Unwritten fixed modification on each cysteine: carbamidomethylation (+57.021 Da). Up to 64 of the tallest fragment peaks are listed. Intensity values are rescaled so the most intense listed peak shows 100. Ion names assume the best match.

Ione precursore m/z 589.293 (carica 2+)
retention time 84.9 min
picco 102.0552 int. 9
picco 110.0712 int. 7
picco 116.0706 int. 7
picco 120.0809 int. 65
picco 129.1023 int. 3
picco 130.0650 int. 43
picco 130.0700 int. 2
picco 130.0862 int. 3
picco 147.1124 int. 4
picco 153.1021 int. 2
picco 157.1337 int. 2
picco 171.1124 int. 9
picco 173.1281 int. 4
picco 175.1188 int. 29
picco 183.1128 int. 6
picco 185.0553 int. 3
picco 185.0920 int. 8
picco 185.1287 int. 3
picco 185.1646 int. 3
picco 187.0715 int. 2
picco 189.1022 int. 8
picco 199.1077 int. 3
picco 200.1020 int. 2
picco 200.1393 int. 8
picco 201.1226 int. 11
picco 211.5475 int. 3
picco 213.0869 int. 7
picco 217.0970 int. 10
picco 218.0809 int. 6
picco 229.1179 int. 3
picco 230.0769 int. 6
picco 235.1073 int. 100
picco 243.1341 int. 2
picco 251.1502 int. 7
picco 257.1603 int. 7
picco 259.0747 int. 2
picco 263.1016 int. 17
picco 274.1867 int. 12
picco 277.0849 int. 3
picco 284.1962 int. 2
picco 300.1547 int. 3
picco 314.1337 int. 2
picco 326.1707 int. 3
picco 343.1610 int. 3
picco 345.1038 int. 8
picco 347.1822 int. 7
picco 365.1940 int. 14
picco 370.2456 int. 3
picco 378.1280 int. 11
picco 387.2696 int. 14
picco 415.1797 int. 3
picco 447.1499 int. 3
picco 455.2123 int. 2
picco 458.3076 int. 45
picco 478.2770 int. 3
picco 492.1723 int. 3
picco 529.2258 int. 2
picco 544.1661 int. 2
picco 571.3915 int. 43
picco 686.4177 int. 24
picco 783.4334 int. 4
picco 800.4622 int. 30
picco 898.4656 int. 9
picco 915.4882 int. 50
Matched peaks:
  175.1188 y(1)
  274.1867 y(2)
  387.2696 y(3)
  458.3076 y(4)
  571.3915 y(5)
  686.4177 y(6)
  800.4622 y(7)
  915.4882 y(8)
  263.1016 b(2)
  378.1280 b(3)
  492.1723 b(4)
  257.1603 y(2)-NH3
  370.2456 y(3)-NH3
  783.4334 y(7)-NH3
  898.4656 y(8)-NH3
  235.1073 a(2)
  157.1337 int. IA-CO
  185.1287 int. IA
  201.1226 int. DI-CO
  229.1179 int. DI
  230.0769 int. DN
  284.1962 int. ALV
  300.1547 int. DIA
  343.1610 int. NDI
  345.1038 int. DND
  120.0809 imm(F)
Proposed peptide: N[+0.9840]FDNDIALVR (firm, 99%)
Molecular formula: C51H80N14O18
Share of listed intensity explained: 70%
Precursor neutral mass: 1176.571 Da

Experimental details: The material is from Homo sapiens. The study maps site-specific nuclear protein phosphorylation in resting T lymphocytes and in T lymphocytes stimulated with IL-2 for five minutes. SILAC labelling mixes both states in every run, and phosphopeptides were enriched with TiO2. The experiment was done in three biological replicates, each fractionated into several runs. Experimental condition: material: T lymphocyte nuclei; extract: TiO2 phosphopeptide enrichment; silac mix: resting vs IL-2 stimulated 5 min. Fragmentation: HCD.